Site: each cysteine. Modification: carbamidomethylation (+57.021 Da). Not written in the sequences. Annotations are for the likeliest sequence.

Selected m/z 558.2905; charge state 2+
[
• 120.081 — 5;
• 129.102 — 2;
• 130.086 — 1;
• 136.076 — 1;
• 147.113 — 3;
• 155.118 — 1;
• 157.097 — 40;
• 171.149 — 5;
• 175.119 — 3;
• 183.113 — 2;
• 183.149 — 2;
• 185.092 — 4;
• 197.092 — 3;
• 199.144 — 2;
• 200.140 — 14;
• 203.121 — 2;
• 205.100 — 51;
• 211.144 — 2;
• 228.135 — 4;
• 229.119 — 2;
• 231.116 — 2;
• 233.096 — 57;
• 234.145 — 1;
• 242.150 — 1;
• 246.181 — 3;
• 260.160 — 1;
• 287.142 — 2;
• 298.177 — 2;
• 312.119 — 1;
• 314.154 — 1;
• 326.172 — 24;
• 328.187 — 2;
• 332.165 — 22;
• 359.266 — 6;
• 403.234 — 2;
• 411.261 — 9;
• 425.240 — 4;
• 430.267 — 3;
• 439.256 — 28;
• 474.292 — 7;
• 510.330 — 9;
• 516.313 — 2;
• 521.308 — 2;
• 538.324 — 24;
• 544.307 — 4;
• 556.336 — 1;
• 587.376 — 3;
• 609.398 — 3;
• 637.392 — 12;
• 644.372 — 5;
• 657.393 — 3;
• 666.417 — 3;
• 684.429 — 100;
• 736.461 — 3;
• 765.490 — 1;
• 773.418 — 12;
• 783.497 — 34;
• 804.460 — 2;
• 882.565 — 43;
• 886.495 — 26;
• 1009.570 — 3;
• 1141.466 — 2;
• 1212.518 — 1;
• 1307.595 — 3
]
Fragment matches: 147.113 [y1] | 234.145 [y2] | 430.267 [y4] | 544.307 [y5] | 657.393 [y6] | 804.460 [y7] | 197.092 [b2] | 312.119 [b3] | 129.102 [y1-H2O] | 130.086 [y1-NH3] | 120.081 [imm F]
Best candidate: VN(-nh3)DFINPVSK [weak, 40%]

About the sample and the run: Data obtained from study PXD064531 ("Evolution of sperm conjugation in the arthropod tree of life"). The sample: organism: Cuerna striata; material: spermatostyles (pooled from several males); extract: SDS-PAGE gel slice, in-gel tryptic digest; fraction: gel slice 4. Peptides were produced with trypsin as the protease. MS/MS acquired on Orbitrap Fusion Lumos.